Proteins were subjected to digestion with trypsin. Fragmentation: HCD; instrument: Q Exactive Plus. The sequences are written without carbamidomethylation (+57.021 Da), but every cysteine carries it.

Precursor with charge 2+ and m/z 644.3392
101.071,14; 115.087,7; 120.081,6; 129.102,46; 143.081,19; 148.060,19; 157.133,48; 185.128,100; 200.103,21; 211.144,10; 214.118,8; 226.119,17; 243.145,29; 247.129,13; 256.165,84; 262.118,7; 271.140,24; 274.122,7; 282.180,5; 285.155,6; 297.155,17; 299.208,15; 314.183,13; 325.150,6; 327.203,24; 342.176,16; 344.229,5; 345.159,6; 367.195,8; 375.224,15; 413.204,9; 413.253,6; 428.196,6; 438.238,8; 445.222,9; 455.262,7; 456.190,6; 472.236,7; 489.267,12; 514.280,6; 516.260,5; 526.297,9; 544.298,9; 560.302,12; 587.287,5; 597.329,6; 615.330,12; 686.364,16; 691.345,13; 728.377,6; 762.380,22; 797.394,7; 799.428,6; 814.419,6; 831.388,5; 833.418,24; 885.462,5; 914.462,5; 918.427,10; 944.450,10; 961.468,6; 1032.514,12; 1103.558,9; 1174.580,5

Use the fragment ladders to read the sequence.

Precursor neutral mass is 1286.664 Da (m/z 644.3392, charge state 2+).

y-ion ladder, read starting at the C-terminus, from H2O plus a proton (19.018):
y1 148.060: +129.042 = E
y2 247.129: +99.069 = V
y3 375.224: +128.095 = K
y4 489.267: +114.043 = N
y5 560.302: +71.035 = A
y6 691.345: +131.043 = M
y7 762.380: +71.035 = A
y8 833.418: +71.038 = A
y9 961.468: +128.050 = Q
y10 1032.514: +71.046 = A
y11 1103.558: +71.044 = A
y12 1174.580: +71.022 = A
From the last y ion to the intact peptide (MH+): 113.09 = L/I

b series, read from the N-terminus, beginning at a proton (1.007):
b2 185.128: +184.121 = a gap that may be A + L/I (this step gives no order)
b3 256.165: +71.037 = A
b4 327.203: +71.038 = A
b5 455.262: +128.059 = Q
b6 526.297: +71.035 = A
b7 597.329: +71.032 = A
b8 728.377: +131.048 = M

The matched peptide reads LAAAQAAMANKVE and has a calculated mass of 1286.665 Da. The steps do not tell L from I, so the letters chosen there are not shown by the ladders.

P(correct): 99%
Labelled peaks: 101.071: imm. Q, 115.087: internal AA-CO, 143.081: internal AA, 148.060: y1, 157.133: a2, 185.128: b2, 200.103: internal AQ, 214.118: internal AAA, 243.145: internal NK, 247.129: y2, 256.165: b3, 271.140: internal AAQ, 274.122: internal AAM, 299.208: a4, 314.183: internal ANK, 327.203: b4, 342.176: internal AAAQ, 345.159: internal AAMA, 375.224: y3, 413.253: internal ANKV, 438.238: b5-NH3, 445.222: internal MANK, 455.262: b5, 472.236: y4-NH3, 489.267: y4, 526.297: b6, 560.302: y5, 597.329: b7, 691.345: y6, 728.377: b8, 762.380: y7, 833.418: y8, 944.450: y9-NH3, 961.468: y9, 1032.514: y10, 1103.558: y11, 1174.580: y12